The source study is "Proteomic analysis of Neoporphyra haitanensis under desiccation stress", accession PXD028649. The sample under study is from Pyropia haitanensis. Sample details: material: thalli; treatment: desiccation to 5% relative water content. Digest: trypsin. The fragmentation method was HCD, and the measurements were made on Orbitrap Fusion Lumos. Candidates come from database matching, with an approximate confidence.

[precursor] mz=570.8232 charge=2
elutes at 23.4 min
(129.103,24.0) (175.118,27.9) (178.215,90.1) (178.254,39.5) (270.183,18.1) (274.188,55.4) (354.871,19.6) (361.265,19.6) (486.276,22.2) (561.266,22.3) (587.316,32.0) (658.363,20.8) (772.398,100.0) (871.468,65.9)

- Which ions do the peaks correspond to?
  y1 +R = 175.118, y2 +V = 274.188, y4 +PD = 486.276, y5 +T = 587.316, y6 +A = 658.363, y7 +N = 772.398, y8 +V = 871.468, b3 +LGV = 270.183

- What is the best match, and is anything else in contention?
  * LGVVNATPDVR - near certain, 99%

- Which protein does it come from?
  Uncharacterized protein (I4F81_004635, A0ACC3BWH4, Pyropia yezoensis), residues 77 to 87.

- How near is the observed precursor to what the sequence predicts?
  Calc. m/z 570.8222, error +1.7 ppm.

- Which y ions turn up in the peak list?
  y1, y2, y4, y5, y6, y7 and y8.